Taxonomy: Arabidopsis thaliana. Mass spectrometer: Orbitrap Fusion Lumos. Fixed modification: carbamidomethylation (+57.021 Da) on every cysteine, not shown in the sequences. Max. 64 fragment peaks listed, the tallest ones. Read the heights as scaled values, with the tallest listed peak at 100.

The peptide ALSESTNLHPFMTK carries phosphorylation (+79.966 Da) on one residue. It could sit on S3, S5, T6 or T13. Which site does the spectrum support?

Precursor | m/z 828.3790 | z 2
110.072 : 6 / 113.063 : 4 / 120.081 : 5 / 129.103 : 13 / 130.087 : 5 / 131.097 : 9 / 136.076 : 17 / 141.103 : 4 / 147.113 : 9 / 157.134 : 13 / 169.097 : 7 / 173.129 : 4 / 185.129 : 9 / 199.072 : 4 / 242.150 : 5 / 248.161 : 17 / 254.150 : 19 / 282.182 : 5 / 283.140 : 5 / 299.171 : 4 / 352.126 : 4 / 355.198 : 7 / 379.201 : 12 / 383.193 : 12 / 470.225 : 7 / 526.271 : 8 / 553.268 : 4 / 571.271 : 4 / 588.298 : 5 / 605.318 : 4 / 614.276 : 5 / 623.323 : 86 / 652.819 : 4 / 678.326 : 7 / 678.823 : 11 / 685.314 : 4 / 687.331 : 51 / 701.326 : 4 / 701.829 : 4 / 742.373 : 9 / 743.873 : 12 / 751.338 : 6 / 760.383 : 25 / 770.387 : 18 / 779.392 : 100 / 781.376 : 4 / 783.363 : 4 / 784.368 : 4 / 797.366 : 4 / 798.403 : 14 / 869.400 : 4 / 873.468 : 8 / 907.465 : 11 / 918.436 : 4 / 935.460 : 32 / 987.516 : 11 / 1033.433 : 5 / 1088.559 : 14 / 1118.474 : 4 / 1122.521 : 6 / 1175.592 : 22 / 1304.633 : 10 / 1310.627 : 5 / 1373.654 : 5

y10(2+) at 588.298, y10 at 1175.592 and y11 at 1304.633: consistent with S3, not with S5. Modification at S3 explains y9 at 1088.559, y10 at 1175.592 and y11 at 1304.633; modification at T6 does not. With the modification on S3 there is a fit to y5 at 623.323, y6 at 760.383 and y10 at 1175.592; with it on T13 there is not. The modification is assigned to S3: ALS(ph)ESTNLHPFMTK.

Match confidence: 0.99
Fragment annotation: imm. H = 110.07; imm. F = 120.08; y1-H2O = 129.10; y1-NH3 = 130.09; y1 = 147.11; a2 = 157.13; b2 = 185.13; y2 = 248.16; b3-H3PO4 = 254.15; b3 = 352.13; y3 = 379.20; b4-H3PO4 = 383.19; b5-H3PO4 = 470.23; y4 = 526.27; b6-H3PO4 = 571.27; y10(2+) = 588.30; y5-H2O = 605.32; y5 = 623.32; y11(2+) = 652.82; b7-H3PO4 = 685.31; y12-H3PO4(2+) = 687.33; y6-H2O = 742.37; y13-H3PO4(2+) = 743.87; y6 = 760.38; parent-H3PO4(2+) = 779.39; b8-H3PO4 = 798.40; y7 = 873.47; b9-H3PO4 = 935.46; y8 = 987.52; b9 = 1033.43; y9 = 1088.56; y10 = 1175.59; y11 = 1304.63; b12-H3PO4 = 1310.63; y12-H3PO4 = 1373.65